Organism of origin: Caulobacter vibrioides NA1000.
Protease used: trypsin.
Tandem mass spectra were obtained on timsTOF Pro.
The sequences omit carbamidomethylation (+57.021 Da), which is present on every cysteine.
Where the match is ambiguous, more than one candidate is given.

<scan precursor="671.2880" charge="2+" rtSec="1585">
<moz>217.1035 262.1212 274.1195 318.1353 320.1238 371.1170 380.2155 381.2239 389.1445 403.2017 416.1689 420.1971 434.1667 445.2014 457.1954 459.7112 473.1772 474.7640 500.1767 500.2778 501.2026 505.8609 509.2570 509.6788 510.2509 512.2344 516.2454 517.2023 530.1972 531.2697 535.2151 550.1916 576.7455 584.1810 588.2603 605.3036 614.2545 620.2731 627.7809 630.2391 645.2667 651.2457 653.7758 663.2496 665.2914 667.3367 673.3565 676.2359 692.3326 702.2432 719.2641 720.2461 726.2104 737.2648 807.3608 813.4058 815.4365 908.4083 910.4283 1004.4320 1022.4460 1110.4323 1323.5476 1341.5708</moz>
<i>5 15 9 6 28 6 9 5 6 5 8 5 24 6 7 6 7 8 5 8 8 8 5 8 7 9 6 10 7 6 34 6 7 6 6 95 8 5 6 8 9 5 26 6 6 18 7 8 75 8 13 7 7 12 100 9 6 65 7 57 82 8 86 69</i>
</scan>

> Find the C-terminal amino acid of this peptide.
It is arginine (R).

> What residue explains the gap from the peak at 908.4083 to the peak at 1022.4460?
Between the peaks lies a gap of 114.0377, matching asparagine (N), for which the residue mass is 114.0429.

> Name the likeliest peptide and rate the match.
  DGFNTDSPEFGR 0.99

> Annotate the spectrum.
320.1238 -> b3; 434.1667 -> b4; 517.2023 -> b5-H2O; 535.2151 -> b5; 576.7455 -> y10-NH3++; 605.3036 -> y5; 692.3326 -> y6; 719.2641 -> b7-H2O; 720.2461 -> b7-NH3; 737.2648 -> b7; 807.3608 -> y7; 908.4083 -> y8; 1004.4320 -> y9-H2O; 1022.4460 -> y9; 1110.4323 -> b10; 1341.5708 -> prec